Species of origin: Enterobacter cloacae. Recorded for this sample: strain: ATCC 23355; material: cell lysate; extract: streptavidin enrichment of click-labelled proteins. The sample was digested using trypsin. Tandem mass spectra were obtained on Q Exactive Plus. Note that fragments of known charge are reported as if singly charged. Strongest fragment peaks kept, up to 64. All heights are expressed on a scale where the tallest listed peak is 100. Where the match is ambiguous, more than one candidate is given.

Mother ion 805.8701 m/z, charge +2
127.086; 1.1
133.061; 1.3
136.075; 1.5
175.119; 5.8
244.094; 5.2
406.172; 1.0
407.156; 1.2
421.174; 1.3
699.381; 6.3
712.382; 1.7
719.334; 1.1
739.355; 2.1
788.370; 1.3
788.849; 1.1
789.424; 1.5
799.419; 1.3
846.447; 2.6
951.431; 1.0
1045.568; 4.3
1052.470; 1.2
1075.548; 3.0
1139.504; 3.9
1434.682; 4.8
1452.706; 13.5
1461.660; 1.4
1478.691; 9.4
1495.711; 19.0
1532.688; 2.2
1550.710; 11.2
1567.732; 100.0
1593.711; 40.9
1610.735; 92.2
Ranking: not identified
Neutral mass: 1609.726 Da